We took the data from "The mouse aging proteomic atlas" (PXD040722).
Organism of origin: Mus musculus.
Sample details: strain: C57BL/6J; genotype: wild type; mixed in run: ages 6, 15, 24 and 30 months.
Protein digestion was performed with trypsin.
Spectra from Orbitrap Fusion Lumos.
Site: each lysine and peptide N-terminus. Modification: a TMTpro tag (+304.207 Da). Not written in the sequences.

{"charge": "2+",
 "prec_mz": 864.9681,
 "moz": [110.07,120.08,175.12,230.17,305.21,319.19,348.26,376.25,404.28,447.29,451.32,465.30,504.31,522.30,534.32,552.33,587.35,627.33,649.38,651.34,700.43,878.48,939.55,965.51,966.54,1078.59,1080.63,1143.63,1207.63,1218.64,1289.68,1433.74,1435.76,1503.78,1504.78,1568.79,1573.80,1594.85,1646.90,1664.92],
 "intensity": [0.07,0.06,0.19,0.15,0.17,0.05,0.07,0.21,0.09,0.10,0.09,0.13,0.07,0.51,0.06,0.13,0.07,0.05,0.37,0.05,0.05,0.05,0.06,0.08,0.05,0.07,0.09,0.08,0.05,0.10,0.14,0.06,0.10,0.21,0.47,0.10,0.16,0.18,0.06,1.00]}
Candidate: AAGM(ox)LSQLDLFSR
Conf.: 99%
Modified residues: oxidation on M4; Calculated monoisotopic mass: 1727.9201 Da; Precursor mass error: +0.9 ppm; Bonds covered: 8 of 12; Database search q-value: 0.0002; Protein's organism: Mus musculus; Measured neutral mass: 1727.922 Da
Peaks accounted for: 522.30 (y4), 376.25 (b1), 175.12 (y1), 305.21 (whole tag), 1289.68 (y12-64), 1218.64 (y11-64), 447.29 (b2), 1143.63 (b9-64), 965.51 (y8), 348.26 (a1), 1078.59 (y9), 504.31 (b3), 587.35 (b4-64), 120.08 (imm(F)), 700.43 (b5-64), 878.48 (y7), 651.34 (b4), 1207.63 (b9)